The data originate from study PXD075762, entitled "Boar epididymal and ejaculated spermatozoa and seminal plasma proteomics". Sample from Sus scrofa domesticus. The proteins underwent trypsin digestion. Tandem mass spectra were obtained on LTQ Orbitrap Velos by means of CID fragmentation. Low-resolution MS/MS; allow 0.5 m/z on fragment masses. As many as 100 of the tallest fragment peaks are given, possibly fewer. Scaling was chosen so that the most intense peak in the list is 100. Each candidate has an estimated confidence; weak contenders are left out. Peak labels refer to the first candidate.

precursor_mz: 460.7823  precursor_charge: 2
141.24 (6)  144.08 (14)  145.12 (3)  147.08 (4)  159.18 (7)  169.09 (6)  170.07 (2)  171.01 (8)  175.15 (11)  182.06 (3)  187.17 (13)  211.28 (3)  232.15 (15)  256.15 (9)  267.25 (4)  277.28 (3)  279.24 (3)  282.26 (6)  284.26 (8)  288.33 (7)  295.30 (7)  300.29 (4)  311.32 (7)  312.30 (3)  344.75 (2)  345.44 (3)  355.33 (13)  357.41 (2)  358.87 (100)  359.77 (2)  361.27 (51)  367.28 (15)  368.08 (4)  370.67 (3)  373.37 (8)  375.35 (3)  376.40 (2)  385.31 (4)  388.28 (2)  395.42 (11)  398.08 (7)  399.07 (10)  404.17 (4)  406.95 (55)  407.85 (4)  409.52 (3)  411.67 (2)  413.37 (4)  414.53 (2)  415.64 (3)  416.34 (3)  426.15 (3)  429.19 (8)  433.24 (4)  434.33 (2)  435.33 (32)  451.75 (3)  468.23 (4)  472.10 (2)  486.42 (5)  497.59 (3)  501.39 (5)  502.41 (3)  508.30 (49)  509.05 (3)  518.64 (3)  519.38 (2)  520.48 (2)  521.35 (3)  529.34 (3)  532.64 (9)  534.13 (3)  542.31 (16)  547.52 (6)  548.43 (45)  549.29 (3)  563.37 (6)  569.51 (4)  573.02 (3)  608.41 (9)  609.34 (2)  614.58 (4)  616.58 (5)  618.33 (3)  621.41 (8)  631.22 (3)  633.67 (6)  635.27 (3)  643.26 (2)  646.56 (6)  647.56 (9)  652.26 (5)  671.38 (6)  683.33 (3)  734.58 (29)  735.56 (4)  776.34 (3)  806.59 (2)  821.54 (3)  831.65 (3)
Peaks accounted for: y6-H2O²⁺ at 358.87, y4 at 548.43, y3 at 435.33, y6 at 734.58, b2 at 187.17, b4-H2O at 355.33, y1 at 175.15, y5 at 647.56, b3-H2O at 256.15, b4 at 373.37, a2 at 159.18, y2 at 288.33, b5 at 486.42, y6 M+1 at 735.56, y7 at 821.54, y4 M+1 at 549.29
Candidate: VSSVIFIR - 99%
Mods: none; Molecular formula: C43H73N11O11; Precursor error: +1.0 ppm; Bond coverage: 7 of 7; Residues whose order the peaks leave open: none